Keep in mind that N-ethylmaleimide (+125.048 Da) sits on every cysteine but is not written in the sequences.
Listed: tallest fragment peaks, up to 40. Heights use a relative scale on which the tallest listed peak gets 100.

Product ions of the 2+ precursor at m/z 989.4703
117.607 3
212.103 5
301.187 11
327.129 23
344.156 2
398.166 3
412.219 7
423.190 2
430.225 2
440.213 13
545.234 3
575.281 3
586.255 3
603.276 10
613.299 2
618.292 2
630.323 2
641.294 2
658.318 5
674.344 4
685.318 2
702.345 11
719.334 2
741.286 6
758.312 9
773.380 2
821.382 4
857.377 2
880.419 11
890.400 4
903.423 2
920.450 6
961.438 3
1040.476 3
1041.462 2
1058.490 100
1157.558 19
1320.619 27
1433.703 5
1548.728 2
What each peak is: 301.187 y3, 430.225 y4, 618.292 y6, 719.334 y7, 890.400 y9, 961.438 y10, 1058.490 y11, 1157.558 y12, 1320.619 y13, 1433.703 y14, 880.419 y17^2+, 545.234 b5, 658.318 b6, 821.382 b7, 920.450 b8, 412.219 y4-18, 1040.476 y11-18, 1041.462 y11-17, 641.294 b6-17, 903.423 b8-17, 630.323 a6, 212.103 int PN, 327.129 int PND, 344.156 int AGNT, 398.166 int APND, 440.213 int PNDI, 603.276 int PNDIY, 702.345 int PNDIYV
Proposed sequence: FAPNDIYVPAGNTGMEPGK [0.99]
Precursor mass error: -2.1 ppm | Cleavages seen: 11 of 18 | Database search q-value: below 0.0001 | Observed mass: 1976.926 Da | Peptide ends: one end was not made by the enzyme | Order not fixed by the main ion series: F1-A2, P3-D5, G11-N12, G14-M15, P17-K19

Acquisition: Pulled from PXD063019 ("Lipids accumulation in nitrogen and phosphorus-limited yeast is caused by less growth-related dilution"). Species in the dataset: Yarrowia lipolytica and Rhodotorula toruloides. Sample details: strain: IFO0880; material: cells; method: label-free data-dependent acquisition, Orbitrap Fusion Lumos. Digestion protease: trypsin. Fragmentation was done with HCD.